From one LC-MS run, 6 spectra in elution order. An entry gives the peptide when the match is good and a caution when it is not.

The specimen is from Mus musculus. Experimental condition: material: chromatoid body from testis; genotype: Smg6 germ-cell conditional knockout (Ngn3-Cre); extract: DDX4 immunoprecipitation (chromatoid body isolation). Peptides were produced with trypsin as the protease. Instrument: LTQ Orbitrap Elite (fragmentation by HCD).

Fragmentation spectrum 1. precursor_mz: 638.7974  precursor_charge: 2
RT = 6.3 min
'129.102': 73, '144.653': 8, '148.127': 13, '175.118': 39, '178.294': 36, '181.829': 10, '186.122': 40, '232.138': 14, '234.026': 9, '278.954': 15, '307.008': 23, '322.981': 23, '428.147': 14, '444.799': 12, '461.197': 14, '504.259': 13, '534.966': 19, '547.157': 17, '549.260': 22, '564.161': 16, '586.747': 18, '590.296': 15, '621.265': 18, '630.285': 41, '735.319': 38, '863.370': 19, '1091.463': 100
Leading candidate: GKGGNQGEGSTER [fairly high]
Modifications: none
Ions assigned: 175.12 is y1, 186.12 is b2, 549.26 is y5, 630.29 is precursor-NH3^2, 735.32 is y7, 863.37 is y8, 1091.46 is y11

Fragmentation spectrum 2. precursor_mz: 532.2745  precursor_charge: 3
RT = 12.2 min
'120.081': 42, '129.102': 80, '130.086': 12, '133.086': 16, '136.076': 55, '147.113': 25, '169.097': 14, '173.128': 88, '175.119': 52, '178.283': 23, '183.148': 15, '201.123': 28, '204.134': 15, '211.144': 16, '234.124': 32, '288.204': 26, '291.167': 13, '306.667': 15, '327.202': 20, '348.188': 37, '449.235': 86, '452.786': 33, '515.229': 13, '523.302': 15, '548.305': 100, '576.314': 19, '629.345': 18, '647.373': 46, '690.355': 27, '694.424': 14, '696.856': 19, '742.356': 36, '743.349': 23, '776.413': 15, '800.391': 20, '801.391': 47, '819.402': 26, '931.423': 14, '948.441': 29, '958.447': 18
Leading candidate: GGYKGLNEEVVTGSGK [high]
Modifications: none
Ions assigned: 129.10 is y1-H2O, 130.09 is y1-NH3, 136.08 is imm(Y), 147.11 is y1, 173.13 is int. VT-CO, 201.12 is int. VT, 204.13 is y2, 291.17 is y3, 348.19 is y4, 449.24 is y5, 548.31 is y6, 576.31 is b6, 647.37 is y7, 690.36 is b7, 776.41 is y8, 801.39 is b8-H2O, 819.40 is b8, 931.42 is b9-NH3, 948.44 is b9

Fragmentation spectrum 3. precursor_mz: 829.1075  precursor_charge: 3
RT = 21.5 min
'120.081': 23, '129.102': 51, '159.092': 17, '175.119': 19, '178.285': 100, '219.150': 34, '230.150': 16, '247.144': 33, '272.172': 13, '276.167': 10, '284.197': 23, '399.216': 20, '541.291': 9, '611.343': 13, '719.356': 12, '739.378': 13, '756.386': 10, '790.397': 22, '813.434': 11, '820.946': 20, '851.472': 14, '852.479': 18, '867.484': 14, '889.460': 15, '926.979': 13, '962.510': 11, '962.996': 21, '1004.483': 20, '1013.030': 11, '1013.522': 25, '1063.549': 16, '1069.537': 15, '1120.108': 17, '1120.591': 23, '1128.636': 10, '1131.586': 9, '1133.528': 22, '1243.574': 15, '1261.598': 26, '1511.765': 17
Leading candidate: VFLTTAEVISQQVSDKHLQEGR [fairly high]
Modifications: none
Ions assigned: 120.08 is imm(F), 175.12 is y1, 219.15 is a2, 247.14 is b2, 739.38 is y6, 756.39 is y13^2, 867.48 is y7, 926.98 is y16^2, 962.51 is y17^2, 1013.03 is y18^2, 1063.55 is y19^2, 1069.54 is y9, 1120.11 is y20^2, 1511.77 is y13
Further peaks fit a co-eluting peptide: LGLIQEDVASSC(+57.02)IPR/2 at m/z 829.43, with 272.17 is y2, 284.20 is b3, 719.36 is y6, 889.46 is y8, 1004.48 is y9, 1133.53 is y10

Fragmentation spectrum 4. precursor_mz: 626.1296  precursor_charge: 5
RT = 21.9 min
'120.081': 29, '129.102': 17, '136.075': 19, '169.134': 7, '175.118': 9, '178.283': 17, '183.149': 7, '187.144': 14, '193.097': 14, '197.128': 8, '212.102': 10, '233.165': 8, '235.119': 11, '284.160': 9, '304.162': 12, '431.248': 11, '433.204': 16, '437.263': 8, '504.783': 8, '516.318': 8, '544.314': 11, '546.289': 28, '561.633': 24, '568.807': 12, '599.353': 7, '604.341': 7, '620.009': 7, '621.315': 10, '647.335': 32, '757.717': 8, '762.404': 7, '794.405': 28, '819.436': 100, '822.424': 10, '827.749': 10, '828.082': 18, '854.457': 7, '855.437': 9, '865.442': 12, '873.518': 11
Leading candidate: MITQTSLTPYIASPVSAYQVAKETRENK [low]
Ions assigned: 129.10 is y1-H2O, 136.08 is imm(Y), 546.29 is y4, 647.34 is y5, 762.40 is y13^2, 822.42 is y22^3
Further peaks fit a co-eluting peptide: GYLLTRDPHLNKDLAFTLEER/4 at m/z 626.08, with 175.12 is y1, 304.16 is y2, 433.20 is y3, 794.41 is y6, 819.44 is b7, 865.44 is y7

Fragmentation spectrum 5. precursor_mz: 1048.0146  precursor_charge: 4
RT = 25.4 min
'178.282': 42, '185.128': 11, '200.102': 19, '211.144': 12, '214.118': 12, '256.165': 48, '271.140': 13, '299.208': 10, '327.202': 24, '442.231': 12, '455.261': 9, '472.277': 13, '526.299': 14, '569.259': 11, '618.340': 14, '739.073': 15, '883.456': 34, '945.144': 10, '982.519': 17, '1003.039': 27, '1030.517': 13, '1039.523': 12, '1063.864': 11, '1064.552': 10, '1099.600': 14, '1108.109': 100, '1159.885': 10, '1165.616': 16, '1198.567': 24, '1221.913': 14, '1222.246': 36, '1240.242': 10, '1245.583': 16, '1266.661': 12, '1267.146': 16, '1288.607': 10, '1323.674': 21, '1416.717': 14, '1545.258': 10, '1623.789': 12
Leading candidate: AALAQAADC(+57.02)EVEQWNSDDPIPRKDLEQGVVGAHGLLC(+57.02)R [fairly high]
Modifications: carbamidomethylation on C9 and carbamidomethylation on C37
Ions assigned: 185.13 is int. AL, 200.10 is int. AQ, 211.14 is int. PI, 256.17 is b3, 271.14 is int. AQA, 299.21 is a4, 327.20 is b4, 442.23 is y8^2, 455.26 is b5, 526.30 is b6, 618.34 is y5, 739.07 is y20^3, 883.46 is y8, 982.52 is y9, 1003.04 is y18^2, 1030.52 is y27^3, 1064.55 is y10-NH3, 1099.60 is y20-NH3^2, 1108.11 is y20^2, 1159.89 is y30^3, 1165.62 is y21^2, 1221.91 is y32^3, 1222.25 is y32^3 isotope, 1245.58 is y33^3, 1266.66 is y12, 1323.67 is y24^2, 1416.72 is y25^2, 1545.26 is y27^2

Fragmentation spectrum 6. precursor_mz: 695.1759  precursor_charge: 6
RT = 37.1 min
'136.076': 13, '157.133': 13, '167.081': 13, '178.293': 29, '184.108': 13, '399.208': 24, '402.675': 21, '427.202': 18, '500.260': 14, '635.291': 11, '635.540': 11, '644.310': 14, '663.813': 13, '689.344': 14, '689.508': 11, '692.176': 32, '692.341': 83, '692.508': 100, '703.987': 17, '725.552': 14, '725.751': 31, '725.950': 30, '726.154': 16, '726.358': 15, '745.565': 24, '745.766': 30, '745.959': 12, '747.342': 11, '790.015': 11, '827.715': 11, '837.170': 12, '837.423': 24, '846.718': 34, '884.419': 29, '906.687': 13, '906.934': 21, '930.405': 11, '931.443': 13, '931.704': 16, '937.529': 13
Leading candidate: QMALVLDRIC(+57.02)TTLIGLEEHLNALDRAAGDGDC(+57.02)GSTHSR [fairly high]
Modifications: carbamidomethylation on C10 and carbamidomethylation on C32
Ions assigned: 399.21 is y3, 402.68 is y7^2, 427.20 is b4-NH3, 500.26 is y4, 644.31 is y6, 692.18 is precursor-H2O^6, 692.34 is precursor-NH3^6, 692.51 is precursor-NH3^6 isotope, 703.99 is y20^3, 790.02 is y22^3, 827.72 is y23^3, 846.72 is y24^3, 884.42 is y25^3, 930.41 is y18^2